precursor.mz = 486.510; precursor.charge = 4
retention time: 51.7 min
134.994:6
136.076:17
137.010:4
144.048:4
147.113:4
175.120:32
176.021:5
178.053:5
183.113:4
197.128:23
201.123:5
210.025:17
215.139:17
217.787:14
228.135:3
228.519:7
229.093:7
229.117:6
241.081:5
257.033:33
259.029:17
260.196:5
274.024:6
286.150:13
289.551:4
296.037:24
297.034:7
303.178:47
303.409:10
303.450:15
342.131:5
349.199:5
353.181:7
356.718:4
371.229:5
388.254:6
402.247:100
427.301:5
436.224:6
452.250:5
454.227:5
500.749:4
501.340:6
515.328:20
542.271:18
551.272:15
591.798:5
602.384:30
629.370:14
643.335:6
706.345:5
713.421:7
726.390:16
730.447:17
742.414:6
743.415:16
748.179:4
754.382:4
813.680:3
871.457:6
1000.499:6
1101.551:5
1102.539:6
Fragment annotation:
175.120	y1
303.178	y2
402.247	y3
515.328	y4
629.370	y5
743.415	y6
643.335	b5
742.414	b6
871.457	b7
436.224	b7^2+
1000.499	b8
500.749	b8^2+
1101.551	b9
551.272	b9^2+
286.150	y2-NH3
726.390	y6-NH3
542.271	b9-H2O^2+
591.798	b10-H2O^2+
706.345	b12-NH3^2+
183.113	int. TV-H2O
201.123	int. TV
228.135	int. NL
229.093	int. NN
229.117	int. EV
Peptide call: KKQEEVEETVNNLVQR 99%
Mods: none
Elemental formula: C81H139N25O30
Monoisotopic mass: 1942.0120 Da
Bonds covered: 11 of 15
Source protein: Uncharacterized protein, isoform A (Dvir\GJ14769, B4MEJ1)
Location: 1652-1667
Residues the ladder does not order: K1-E5

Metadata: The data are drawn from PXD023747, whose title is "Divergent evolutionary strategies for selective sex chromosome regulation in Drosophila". This sample is of Drosophila virilis origin. Sample details: treatment: FLAG-only control pull-down; extract: anti-FLAG affinity purification, on-bead tryptic digest. Digested with trypsin. These are HCD spectra acquired on Q Exactive HF.